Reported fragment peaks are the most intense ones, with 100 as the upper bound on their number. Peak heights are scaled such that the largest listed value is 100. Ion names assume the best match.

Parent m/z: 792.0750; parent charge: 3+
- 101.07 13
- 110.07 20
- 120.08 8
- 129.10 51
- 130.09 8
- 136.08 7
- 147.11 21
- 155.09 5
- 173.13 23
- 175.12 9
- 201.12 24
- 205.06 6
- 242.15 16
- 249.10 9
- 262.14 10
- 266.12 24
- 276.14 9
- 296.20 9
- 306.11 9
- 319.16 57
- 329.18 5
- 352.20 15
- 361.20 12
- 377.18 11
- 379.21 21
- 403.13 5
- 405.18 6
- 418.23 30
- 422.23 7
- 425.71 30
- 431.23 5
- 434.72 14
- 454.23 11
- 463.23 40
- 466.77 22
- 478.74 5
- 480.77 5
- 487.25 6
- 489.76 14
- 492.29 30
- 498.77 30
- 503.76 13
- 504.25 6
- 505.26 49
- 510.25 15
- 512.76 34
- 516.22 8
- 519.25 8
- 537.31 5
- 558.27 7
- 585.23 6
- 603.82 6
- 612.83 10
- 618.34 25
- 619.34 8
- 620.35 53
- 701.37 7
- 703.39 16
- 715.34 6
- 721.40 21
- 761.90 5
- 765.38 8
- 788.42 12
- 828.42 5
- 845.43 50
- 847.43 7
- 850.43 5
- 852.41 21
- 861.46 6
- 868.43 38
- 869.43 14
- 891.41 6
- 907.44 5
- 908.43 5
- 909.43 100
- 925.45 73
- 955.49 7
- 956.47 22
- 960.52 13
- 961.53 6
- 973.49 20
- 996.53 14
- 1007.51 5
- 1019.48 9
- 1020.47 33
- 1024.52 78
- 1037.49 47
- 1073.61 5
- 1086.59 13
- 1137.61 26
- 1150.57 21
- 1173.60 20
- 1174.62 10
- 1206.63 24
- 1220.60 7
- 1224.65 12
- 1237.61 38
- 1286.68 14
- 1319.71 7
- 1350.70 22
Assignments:
147.11: y1 +K
262.14: y2 +D
319.16: y3 +G
418.23: y4 +V
505.26: y5 +S
618.34: y6 +L
765.38: y7 +M[+15.9949]
852.41: y8 +S
909.43: y9 +G
1037.49: y10 +Q
519.25: y10(2+)
1150.57: y11 +L
1237.61: y12 +S
1350.70: y13 +L
266.12: b2 +HQ
379.21: b3 +I
492.29: b4 +L
620.35: b5 +Q
721.40: b6 +T
361.20: b6(2+)
868.43: b7 +M[+15.9949]
434.72: b7(2+)
925.45: b8 +G
463.23: b8(2+)
1024.52: b9 +V
512.76: b9(2+)
1137.61: b10 +L
612.83: b11(2+) +S
761.90: b14(2+) +LQG
129.10: y1-18
130.09: y1-17
487.25: y5-18
845.43: y9-64
973.49: y10-64
1019.48: y10-18
1020.47: y10-17
510.25: y10-18(2+)
1173.60: y12-64
869.43: y17-17(2+)
249.10: b2-17
703.39: b6-18
352.20: b6-18(2+)
850.43: b7-18
425.71: b7-18(2+)
861.46: b8-64
907.44: b8-18
908.43: b8-17
454.23: b8-18(2+)
1007.51: b9-17
503.76: b9-18(2+)
504.25: b9-17(2+)
1073.61: b10-64
1206.63: b11-18
603.82: b11-18(2+)
1319.71: b12-18
996.53: a9
173.13: int(LS-28)
201.12: int(LS)
205.06: int(M[+15.9949]G)
242.15: int(QI)
306.11: int(TM[+15.9949]G)
329.18: int(SLQ)
405.18: int(TM[+15.9949]GV)
101.07: Q immonium
110.07: H immonium
Assignment: HQILQTM[+15.9949]GVLSLQGSM[+15.9949]LSVGDK
Est. probability: 0.99
Other candidates: none
Elemental formula: C100H172N28O34S2 | Monoisotopic mass: 2373.2032 Da | Error: -0.0 ppm | Intensity explained: 81% | Cleavages seen: 20 of 21 | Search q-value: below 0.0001 | From protein: Pulmonary surfactant-associated protein A (Sftpa1, P35242) | Species: Mus musculus

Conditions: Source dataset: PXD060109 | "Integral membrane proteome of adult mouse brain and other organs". Sampled organism(s): Mus musculus. Sample conditions: genotype: wild type; material: lung; extract: integral membrane fraction (carbonate-extracted); time: adult. Digested with trypsin.